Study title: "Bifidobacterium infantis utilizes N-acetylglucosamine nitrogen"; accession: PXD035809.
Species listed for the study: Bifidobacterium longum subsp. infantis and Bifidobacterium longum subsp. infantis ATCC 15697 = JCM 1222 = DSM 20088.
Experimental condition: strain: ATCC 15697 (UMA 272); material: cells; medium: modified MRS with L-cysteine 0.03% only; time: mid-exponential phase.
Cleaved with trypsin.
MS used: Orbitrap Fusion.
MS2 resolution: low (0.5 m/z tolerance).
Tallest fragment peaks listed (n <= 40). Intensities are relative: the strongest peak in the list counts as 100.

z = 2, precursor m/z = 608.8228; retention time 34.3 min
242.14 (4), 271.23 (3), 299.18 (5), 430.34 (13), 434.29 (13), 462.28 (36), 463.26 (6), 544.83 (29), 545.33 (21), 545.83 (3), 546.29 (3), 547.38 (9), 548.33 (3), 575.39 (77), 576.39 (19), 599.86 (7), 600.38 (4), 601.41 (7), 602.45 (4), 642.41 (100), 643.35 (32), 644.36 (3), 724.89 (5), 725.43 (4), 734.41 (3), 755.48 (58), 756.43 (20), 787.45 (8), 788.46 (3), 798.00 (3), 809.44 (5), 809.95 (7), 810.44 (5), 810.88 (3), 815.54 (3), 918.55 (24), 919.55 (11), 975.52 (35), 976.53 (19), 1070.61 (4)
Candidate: GALGYIPDPWK
Assignment confidence: confident
Mods: none
Monoisotopic mass: 1215.6288 Da
Precursor error: +1.8 ppm
Share of listed intensity explained: 89%
Backbone bonds with an ion: 7 of 10
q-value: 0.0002
Protein match: cysteine-S-conjugate beta-lyase (Blon_2320, B7GNM2)
Location: 76-86
Species: Bifidobacterium longum
Order not shown by the fragments: G1-A2, P9-K11
Fragment matches:
  430.34 y(3)
  545.33 y(4)
  642.41 y(5)
  755.48 y(6)
  918.55 y(7)
  975.52 y(8)
  544.83 y(9)^2
  242.14 b(3)
  299.18 b(4)
  462.28 b(5)
  575.39 b(6)
  787.45 b(8)
  271.23 a(4)
  434.29 a(5)
  547.38 a(6)
  599.86 p-H2O^2
  463.26 b(5) 13C
  576.39 b(6) 13C
  643.35 y(5) 13C
  756.43 y(6) 13C
  788.46 b(8) 13C
  919.55 y(7) 13C
  976.53 y(8) 13C